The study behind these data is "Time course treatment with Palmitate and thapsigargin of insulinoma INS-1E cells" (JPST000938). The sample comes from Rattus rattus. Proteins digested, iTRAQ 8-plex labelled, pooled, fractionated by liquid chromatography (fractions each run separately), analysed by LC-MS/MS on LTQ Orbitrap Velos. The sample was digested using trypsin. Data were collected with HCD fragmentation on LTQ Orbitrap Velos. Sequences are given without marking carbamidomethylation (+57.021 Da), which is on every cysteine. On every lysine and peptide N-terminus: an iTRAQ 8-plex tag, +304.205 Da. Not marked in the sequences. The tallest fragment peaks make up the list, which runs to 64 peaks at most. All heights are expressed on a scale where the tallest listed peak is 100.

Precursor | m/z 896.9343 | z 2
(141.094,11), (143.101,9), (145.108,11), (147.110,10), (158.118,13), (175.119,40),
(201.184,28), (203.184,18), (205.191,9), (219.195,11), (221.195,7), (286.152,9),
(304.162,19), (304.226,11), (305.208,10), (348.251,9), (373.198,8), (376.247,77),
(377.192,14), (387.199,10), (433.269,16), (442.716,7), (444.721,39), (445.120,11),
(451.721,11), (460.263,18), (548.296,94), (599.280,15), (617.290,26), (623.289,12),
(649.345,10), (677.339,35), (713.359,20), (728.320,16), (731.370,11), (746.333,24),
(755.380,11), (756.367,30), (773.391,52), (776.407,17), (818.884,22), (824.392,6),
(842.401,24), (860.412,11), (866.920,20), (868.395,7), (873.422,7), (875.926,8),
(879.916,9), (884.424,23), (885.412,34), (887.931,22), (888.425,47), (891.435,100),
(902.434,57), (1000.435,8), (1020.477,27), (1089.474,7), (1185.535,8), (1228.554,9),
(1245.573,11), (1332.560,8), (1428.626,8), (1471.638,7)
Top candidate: AGDEVDEPSERER, near certain, 99%
Molecular formula: C65[13C]7H117N22[15N]O30
Bonds covered: 10 of 12
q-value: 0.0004
Protein match: Zinc finger protein 512 (Zfp512, A0A8I6A0X6)
Residues: 231-243
Observed mass: 1791.854 Da
Stretches of unproven order: P8-E10
Peak annotations:
175.119 → y1
286.152 → y2-18
304.162 → y2
305.208 → intact tag
348.251 → a1
376.247 → b1
387.199 → y6^2
433.269 → b2
442.716 → y7-18^2
451.721 → y7^2
460.263 → y3
548.296 → b3
599.280 → int. PSERE
623.289 → y10^2
649.345 → a4
677.339 → b4
755.380 → y6-18
756.367 → y6-17
773.391 → y6
776.407 → b5
873.422 → b6-18
884.424 → y7-18
885.412 → y7-17
887.931 → precursor-18^2
888.425 → precursor-17^2
891.435 → b6
902.434 → y7
1000.435 → y8-17
1020.477 → b7
1228.554 → y10-17
1245.573 → y10